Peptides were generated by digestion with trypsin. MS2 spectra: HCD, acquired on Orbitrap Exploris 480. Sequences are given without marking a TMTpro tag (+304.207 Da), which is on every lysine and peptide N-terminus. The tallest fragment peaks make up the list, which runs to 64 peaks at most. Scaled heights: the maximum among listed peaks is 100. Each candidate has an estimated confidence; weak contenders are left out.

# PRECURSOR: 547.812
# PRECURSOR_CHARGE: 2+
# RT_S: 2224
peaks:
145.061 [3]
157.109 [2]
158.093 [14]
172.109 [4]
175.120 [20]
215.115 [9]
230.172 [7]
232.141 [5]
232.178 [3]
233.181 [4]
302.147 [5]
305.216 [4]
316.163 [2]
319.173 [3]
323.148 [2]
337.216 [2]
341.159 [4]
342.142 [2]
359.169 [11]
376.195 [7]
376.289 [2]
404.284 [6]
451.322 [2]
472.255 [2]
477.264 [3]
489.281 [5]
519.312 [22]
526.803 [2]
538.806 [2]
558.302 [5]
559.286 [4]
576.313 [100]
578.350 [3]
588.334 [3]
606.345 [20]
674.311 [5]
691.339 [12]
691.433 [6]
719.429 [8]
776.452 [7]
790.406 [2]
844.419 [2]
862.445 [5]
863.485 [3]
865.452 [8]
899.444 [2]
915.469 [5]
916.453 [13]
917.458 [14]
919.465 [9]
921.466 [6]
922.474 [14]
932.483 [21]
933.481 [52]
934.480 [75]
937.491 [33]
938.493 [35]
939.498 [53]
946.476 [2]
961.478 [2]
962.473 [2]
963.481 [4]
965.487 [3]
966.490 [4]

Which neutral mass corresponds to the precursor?
1093.609 Da, found by subtracting 1.00728 from the m/z and multiplying the difference by 2.

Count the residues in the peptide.
8 residues in total.

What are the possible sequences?
VDSIGSGR - 99%

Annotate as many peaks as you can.
internal GS = 145.061, y1-H2O = 157.109, y1-NH3 = 158.093, y1 = 175.120, y2-NH3 = 215.115, y2 = 232.141, y3-NH3 = 302.147, tag ion = 305.216, y3 = 319.173, y4-NH3 = 359.169, y4 = 376.195, a1 = 376.289, b1 = 404.284, y5-NH3 = 472.255, y5 = 489.281, b2 = 519.312, p-H2O²⁺ = 538.806, y6-H2O = 558.302, y6-NH3 = 559.286, y6 = 576.313, a3 = 578.350, b3-H2O = 588.334, b3 = 606.345, y7-NH3 = 674.311, y7 = 691.339, a4 = 691.433, b4 = 719.429, b5 = 776.452, b6 = 863.485

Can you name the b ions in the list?
b1, b2, b3, b4, b5 and b6.

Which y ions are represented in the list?
y1, y2, y3, y4, y5, y6 and y7.

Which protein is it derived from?
Arf-GAP with GTPase, ANK repeat and PH domain-containing protein 3 (Agap3, Q8VHH5), residues 393 to 400.

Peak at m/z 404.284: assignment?
m/z 404.284 = b1; the first residue (V), charge 1+.